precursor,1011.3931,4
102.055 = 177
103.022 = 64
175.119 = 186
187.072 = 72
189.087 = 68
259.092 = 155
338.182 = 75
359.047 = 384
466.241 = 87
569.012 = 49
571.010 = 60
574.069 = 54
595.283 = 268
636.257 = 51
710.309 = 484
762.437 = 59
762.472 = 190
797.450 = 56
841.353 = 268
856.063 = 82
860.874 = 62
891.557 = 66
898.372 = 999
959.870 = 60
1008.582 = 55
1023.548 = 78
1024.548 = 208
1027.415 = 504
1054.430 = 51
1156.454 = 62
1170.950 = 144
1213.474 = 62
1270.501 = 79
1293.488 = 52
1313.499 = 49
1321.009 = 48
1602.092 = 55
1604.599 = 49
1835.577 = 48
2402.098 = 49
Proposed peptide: TSPGTSSAYTSDSPGSYHNEEDEEEDGGEEGMDEQYR (probable, 90%)
PTMs: none
Molecular formula: C162H232N44O76S
Theoretical neutral mass: 4041.5362 Da
Precursor error: +1.7 ppm
From protein: Nucleus accumbens-associated protein 1 (NACC1, Q96RE7)
Protein positions: 262-298
Taxon: Homo sapiens
Precursor neutral mass: 4041.543 Da
Marked peaks:
102.055 = 177 (imm E)
103.022 = 64 (?)
175.119 = 186 (y1)
187.072 = 72 (internal-GE)
189.087 = 68 (b2)
259.092 = 155 (internal-EE)
338.182 = 75 (y2)
359.047 = 384 (?)
466.241 = 87 (y3)
569.012 = 49 (?)
571.010 = 60 (?)
574.069 = 54 (?)
595.283 = 268 (y4)
636.257 = 51 (?)
710.309 = 484 (y5)
762.437 = 59 (?)
762.472 = 190 (?)
797.450 = 56 (?)
841.353 = 268 (y6)
856.063 = 82 (?)
860.874 = 62 (?)
891.557 = 66 (?)
898.372 = 999 (y7)
959.870 = 60 (?)
1008.582 = 55 (?)
1023.548 = 78 (?)
1024.548 = 208 (?)
1027.415 = 504 (y8)
1054.430 = 51 (?)
1156.454 = 62 (y9)
1170.950 = 144 (?)
1213.474 = 62 (y10)
1270.501 = 79 (y11)
1293.488 = 52 (?)
1313.499 = 49 (?)
1321.009 = 48 (b25-NH3²⁺)
1602.092 = 55 (?)
1604.599 = 49 (?)
1835.577 = 48 (?)
2402.098 = 49 (?)

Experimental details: Organism of origin: Homo sapiens. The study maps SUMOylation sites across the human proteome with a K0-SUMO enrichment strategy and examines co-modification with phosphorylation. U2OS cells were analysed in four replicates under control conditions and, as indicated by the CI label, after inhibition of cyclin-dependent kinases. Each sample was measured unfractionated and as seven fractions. Recorded for this sample: strain: U2OS; material: cells; extract: SUMO-modified peptides enriched; method: Q Exactive HF, unfractionated; fraction: unfractionated. The proteins had been digested by trypsin. The method of fragmentation was HCD.